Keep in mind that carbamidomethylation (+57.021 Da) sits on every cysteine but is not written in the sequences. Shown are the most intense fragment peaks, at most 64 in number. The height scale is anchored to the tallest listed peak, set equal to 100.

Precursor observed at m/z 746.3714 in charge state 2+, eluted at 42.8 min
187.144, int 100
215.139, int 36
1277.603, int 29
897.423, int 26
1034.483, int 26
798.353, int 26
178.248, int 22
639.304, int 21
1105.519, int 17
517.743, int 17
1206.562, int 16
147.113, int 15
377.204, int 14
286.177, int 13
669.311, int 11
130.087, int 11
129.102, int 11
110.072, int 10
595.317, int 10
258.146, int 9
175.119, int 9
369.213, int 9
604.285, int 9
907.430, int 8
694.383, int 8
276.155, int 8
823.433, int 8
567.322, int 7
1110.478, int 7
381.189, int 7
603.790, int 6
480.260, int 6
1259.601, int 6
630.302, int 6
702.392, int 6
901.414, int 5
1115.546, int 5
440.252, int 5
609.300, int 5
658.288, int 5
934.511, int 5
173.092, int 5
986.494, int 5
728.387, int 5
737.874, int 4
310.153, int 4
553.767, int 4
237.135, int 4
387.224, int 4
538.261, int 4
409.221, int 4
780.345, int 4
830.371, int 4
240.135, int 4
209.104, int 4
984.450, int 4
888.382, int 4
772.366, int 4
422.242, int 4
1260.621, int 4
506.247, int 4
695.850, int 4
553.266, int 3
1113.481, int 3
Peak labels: 147.113 -> y1, 276.155 -> y2, 377.204 -> y3, 506.247 -> y4, 669.311 -> y5, 798.353 -> y6, 897.423 -> y7, 1034.483 -> y8, 517.743 -> y8²⁺, 1105.519 -> y9, 553.266 -> y9²⁺, 1206.562 -> y10, 603.790 -> y10²⁺, 1277.603 -> y11, 639.304 -> y11²⁺, 695.850 -> y12²⁺, 215.139 -> b2, 286.177 -> b3, 387.224 -> b4, 595.317 -> b6, 694.383 -> b7, 823.433 -> b8, 986.494 -> b9, 1115.546 -> b10, 129.102 -> y1-H2O, 130.087 -> y1-NH3, 258.146 -> y2-H2O, 780.345 -> y6-H2O, 1259.601 -> y11-H2O, 630.302 -> y11-H2O²⁺, 369.213 -> b4-H2O, 440.252 -> b5-H2O, 187.144 -> a2, 567.322 -> a6, 173.092 -> int(AT), 209.104 -> int(AH), 237.135 -> int(HV), 310.153 -> int(TAH), 381.189 -> int(ATAH), 409.221 -> int(TAHV), 110.072 -> immonium H, 553.767 -> y9²⁺ iso1
Possible sequences:
#1 TIATAHVEYETEK (confidence 99%)
Mods: none
Theoretical neutral mass: 1490.7253 Da
Precursor error: +2.0 ppm
Matched intensity: 81%
Neutral mass: 1490.728 Da

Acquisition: The biological source of the sample is Moorella thermoacetica ATCC 39073. Proteins extracted with 1% SDS and 8 M urea, sonicated, trypsin digested, C18 spin column cleanup; EASY-nano-LC 1200 coupled to Orbitrap Fusion Lumos, DDA, label-free. The sample: strain: ATCC 39073. enzyme=trypsin. Recorded with HCD fragmentation (instrument: Orbitrap Fusion Lumos).